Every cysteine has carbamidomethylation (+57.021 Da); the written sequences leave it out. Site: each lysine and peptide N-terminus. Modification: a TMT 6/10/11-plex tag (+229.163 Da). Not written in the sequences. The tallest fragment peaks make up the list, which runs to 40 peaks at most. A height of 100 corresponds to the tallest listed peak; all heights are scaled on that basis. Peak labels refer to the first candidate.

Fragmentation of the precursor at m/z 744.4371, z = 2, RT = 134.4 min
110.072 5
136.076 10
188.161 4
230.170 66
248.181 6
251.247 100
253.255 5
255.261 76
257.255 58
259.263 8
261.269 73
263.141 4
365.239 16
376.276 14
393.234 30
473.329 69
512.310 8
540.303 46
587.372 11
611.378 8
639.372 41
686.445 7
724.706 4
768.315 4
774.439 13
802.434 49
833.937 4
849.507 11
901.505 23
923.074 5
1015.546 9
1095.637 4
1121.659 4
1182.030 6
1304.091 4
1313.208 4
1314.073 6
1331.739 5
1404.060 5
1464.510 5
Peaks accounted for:
immonium Y: 136.076
whole tag: 230.170
internal VY: 263.141
a1: 365.239
y1: 376.276
b1: 393.234
y2: 473.329
a2: 512.310
b2: 540.303
y3: 587.372
a3: 611.378
b3: 639.372
y4: 686.445
a4: 774.439
b4: 802.434
y5: 849.507
b5: 901.505
b6: 1015.546
y7: 1095.637
Peptide: YFVYVNPK 99%
Modified residues: only the fixed ones
Formula: C68[13C]8H112N12[15N]2O16
Calculated monoisotopic mass: 1486.8590 Da
Share of listed intensity explained: 53%
Bonds covered: 7 of 7
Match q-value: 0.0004
From protein: Kinesin-like protein 6 (MGAL_10B076304, A0A8B6FW02)
Residues: 530-537
Organism: Mytilus galloprovincialis

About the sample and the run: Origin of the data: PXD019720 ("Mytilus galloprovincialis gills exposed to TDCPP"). Taxon: Mytilus galloprovincialis. Digest: trypsin. Measured on LTQ Orbitrap Elite.